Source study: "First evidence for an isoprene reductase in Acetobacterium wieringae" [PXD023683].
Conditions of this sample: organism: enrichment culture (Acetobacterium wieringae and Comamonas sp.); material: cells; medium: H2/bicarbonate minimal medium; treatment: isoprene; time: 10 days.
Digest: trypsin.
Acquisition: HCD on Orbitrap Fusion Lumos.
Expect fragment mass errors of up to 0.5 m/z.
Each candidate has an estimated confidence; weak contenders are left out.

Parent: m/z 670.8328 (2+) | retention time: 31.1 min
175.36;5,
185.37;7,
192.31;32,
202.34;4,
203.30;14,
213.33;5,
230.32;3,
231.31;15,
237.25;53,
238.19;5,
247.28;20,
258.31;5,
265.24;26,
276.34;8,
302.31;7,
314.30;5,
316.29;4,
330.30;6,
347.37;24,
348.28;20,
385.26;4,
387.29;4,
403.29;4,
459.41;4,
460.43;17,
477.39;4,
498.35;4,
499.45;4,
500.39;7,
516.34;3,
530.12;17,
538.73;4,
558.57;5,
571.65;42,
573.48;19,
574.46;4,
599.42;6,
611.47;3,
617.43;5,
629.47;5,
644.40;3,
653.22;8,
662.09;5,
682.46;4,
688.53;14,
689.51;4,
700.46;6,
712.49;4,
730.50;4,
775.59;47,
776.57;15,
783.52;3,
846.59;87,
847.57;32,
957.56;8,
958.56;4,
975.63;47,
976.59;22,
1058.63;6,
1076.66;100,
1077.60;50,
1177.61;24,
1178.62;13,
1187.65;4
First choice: YTTEASDLLAEK
Assignment confidence: secure
Runners-up: n/a
Modified residues: none
Elemental formula: C58H93N13O23
Calculated mass: 1339.6507 Da
Cleavages seen: 9 of 11
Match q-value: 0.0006
Measured neutral mass: 1339.651 Da
Annotation:
237.25 a2
247.28 b2-H2O
258.31 y2-H2O
265.24 b2
276.34 y2
330.30 y3-NH3
347.37 y3
460.43 y4
477.39 b4-H2O
530.12 y10-H2O 2+
573.48 y5
574.46 y5 isotope
662.09 precursor-H2O 2+
688.53 y6
689.51 y6 isotope
775.59 y7
776.57 y7 isotope
846.59 y8
847.57 y8 isotope
957.56 y9-H2O
975.63 y9
1058.63 y10-H2O
1076.66 y10
1077.60 y10 isotope
1177.61 y11 or b11-NH3